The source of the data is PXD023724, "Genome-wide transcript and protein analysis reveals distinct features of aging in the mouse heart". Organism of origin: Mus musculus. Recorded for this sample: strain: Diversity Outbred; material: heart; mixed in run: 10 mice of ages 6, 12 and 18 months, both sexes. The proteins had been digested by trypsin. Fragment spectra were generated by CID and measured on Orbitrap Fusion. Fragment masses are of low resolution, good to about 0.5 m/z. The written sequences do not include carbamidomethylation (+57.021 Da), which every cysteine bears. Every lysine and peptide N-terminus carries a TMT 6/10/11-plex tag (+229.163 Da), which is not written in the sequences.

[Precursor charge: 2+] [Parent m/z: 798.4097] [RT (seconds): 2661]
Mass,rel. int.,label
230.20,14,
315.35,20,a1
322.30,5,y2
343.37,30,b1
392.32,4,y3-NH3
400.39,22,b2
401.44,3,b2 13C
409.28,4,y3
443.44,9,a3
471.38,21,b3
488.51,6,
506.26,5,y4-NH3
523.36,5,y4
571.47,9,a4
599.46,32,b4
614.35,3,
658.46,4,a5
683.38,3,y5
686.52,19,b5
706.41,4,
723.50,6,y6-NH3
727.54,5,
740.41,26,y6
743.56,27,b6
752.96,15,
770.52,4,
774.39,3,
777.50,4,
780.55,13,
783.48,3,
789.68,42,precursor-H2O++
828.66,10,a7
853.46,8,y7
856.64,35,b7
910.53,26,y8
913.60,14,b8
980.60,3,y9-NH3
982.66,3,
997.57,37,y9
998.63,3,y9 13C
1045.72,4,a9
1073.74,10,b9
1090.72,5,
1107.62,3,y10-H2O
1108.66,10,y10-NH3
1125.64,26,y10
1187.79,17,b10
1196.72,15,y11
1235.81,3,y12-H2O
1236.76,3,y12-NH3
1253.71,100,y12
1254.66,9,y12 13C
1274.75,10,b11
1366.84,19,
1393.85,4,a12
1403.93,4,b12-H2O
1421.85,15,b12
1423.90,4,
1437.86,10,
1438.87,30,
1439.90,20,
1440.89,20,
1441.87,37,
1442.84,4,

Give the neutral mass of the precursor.
1594.805 Da, where the mass equals 2 times (m/z − 1.00728).

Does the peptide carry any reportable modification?
Nope.

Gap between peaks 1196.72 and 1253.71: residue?
The residue mass of glycine (G) is 57.02, which matches the gap of 56.99.

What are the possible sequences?
  IGAQSGLGCNSFR (confidence 0.99)

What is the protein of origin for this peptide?
Natriuretic peptides A (Nppa, P05125), residues 137 to 149.

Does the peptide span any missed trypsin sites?
No, none.

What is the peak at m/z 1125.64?
The signal at m/z 1125.64 is annotated y10: the last 10 residues (QSGLGCNSFR), charge 1+.